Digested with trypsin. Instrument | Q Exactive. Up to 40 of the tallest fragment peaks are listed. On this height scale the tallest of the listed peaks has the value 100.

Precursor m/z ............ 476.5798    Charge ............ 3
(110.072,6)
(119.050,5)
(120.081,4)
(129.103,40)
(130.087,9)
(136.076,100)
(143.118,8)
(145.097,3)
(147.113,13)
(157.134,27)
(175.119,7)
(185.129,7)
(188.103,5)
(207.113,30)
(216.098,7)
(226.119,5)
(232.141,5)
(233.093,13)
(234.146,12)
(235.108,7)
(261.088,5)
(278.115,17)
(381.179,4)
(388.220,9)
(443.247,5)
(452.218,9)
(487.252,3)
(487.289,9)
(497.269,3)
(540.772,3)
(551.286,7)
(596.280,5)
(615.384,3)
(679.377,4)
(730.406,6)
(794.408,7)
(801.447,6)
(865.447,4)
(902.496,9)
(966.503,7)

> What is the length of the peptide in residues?
Length: 13 residues.

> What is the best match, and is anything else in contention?
* LAYNTADKVAM(ox)SK - 99%

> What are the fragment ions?
136.08 immonium Y; 129.10 y1-H2O; 207.11 int AY-CO; 157.13 a2; 278.12 int YN; 147.11 y1; 234.15 y2; 130.09 y1-NH3; 902.50 y9-CH4SO; 452.22 y4; 388.22 y4-CH4SO; 487.29 y5-CH4SO; 794.41 y7; 235.11 int AY; 551.29 y5; 966.50 y9; 185.13 b2; 216.10 int NT; 801.45 y8-CH4SO; 730.41 y7-CH4SO; 188.10 int NT-CO; 381.18 y3; 865.45 y8; 679.38 y6; 615.38 y6-CH4SO; 540.77 y10++